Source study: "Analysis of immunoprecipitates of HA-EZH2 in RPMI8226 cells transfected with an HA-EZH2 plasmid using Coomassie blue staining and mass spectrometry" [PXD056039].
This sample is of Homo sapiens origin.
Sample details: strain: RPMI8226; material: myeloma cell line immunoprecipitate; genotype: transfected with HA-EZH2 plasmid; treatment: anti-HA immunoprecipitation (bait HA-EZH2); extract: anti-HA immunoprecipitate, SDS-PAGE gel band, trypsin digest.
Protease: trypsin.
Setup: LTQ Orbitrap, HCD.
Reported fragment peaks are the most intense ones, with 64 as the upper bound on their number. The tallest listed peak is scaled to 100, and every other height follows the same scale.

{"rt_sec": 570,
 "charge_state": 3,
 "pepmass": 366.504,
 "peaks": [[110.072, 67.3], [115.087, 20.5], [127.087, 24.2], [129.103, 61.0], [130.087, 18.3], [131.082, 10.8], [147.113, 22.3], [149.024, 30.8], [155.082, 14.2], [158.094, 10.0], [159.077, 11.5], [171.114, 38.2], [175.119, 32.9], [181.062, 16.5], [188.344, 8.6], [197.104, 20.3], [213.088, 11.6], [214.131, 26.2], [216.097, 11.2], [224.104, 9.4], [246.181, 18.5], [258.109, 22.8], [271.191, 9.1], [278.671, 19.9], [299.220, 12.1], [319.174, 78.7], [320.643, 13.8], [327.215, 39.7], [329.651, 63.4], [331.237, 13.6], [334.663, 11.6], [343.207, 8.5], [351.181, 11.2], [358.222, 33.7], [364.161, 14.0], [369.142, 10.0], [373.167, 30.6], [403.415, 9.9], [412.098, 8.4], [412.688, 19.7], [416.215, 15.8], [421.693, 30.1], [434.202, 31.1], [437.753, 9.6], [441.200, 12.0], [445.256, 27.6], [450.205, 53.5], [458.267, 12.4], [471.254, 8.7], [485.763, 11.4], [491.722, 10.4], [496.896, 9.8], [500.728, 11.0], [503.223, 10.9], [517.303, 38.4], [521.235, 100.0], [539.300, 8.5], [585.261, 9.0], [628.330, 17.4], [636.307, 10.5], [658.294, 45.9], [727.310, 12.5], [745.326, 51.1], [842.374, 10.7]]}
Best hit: PTGPSHSDSGR, probability 0.99
PTMs: none
Elemental formula: C43H68N16O18
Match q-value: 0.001
Protein match: Leucine zipper putative tumor suppressor 2 (LZTS2, Q9BRK4)
Position in protein: 265-275
Protein's organism: Homo sapiens
Assigned peaks: immonium H = 110.072 | internal-GP-CO = 127.087 | internal-TG-CO = 131.082 | internal-GP = 155.082 | y1-NH3 = 158.094 | internal-TG = 159.077 | a2 = 171.114 | y1 = 175.119 | y2-H2O = 214.131 | y3 = 319.174 | y6-H2O^2+ = 320.643 | y6^2+ = 329.651 | y7-H2O^2+ = 364.161 | y7^2+ = 373.167 | y8-H2O^2+ = 412.688 | y8^2+ = 421.693 | y4 = 434.202 | y9-H2O^2+ = 441.200 | y9^2+ = 450.205 | y10-H2O^2+ = 491.722 | y10^2+ = 500.728 | y5-H2O = 503.223 | y5 = 521.235 | y6 = 658.294 | y7-H2O = 727.310 | y7 = 745.326 | y8 = 842.374